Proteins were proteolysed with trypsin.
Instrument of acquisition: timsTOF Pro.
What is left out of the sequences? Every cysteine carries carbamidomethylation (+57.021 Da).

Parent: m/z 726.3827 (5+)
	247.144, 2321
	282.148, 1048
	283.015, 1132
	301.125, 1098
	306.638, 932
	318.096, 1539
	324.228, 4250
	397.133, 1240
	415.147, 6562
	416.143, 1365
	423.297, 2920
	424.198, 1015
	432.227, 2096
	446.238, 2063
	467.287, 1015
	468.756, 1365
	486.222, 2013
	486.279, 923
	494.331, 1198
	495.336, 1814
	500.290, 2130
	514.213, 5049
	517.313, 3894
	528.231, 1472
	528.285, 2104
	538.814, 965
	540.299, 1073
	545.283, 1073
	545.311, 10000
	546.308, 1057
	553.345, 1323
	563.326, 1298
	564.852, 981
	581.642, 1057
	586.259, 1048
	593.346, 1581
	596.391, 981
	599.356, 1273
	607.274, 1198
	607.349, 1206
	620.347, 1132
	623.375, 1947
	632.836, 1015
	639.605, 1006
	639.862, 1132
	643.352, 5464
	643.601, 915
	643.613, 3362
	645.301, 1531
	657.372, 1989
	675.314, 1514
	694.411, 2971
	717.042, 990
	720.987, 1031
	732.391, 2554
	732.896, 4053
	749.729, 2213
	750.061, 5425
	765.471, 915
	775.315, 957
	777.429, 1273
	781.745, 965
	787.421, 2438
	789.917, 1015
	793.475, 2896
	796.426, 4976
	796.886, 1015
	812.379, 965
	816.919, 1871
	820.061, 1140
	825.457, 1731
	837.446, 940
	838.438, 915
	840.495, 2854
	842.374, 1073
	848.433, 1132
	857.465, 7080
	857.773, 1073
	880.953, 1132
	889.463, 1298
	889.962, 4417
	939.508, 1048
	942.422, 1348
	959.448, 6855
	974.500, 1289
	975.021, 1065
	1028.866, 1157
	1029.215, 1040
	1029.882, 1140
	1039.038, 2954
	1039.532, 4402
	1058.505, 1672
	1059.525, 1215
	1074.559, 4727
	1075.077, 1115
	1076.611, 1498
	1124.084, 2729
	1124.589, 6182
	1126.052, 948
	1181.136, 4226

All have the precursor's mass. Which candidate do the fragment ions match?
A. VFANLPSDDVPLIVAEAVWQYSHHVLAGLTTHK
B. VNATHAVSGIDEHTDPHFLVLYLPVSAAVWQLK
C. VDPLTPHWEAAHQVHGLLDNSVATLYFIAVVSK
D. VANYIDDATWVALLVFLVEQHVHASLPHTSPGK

VFANLPSDDVPLIVAEAVWQYSHHVLAGLTTHK, candidate A. The number of matched b and y ions is 20 for A, 1 for B, 0 for C and 0 for D.

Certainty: 99%
What each peak is: {"b2": 247.144, "int SDD": 318.096, "int PLI": 324.228, "int PSDD": 415.147, "int VPLI": 423.297, "b4": 432.227, "int FANL": 446.238, "int PLIVA": 494.331, "int PSDDV": 514.213, "a5": 517.313, "b5-NH3": 528.285, "y10 2+": 538.814, "b5": 545.311, "y5": 599.356, "y11 2+": 607.349, "int PLIVAE": 623.375, "y13 2+": 732.391, "y13 2+ M+1": 732.896, "y20 3+": 749.729, "y20 3+ M+1": 750.061, "y21 3+": 787.421, "y14 2+": 796.426, "y8": 840.495, "y23 3+": 857.465, "y15-NH3 2+": 880.953, "y15 2+": 889.463, "b9-NH3": 942.422, "b9": 959.448, "y17 2+": 974.500, "y18 2+": 1039.038, "y18 2+ M+1": 1039.532, "b10": 1058.505, "y19 2+": 1074.559, "y10": 1076.611, "y20 2+": 1124.084, "y20 2+ M+1": 1124.589}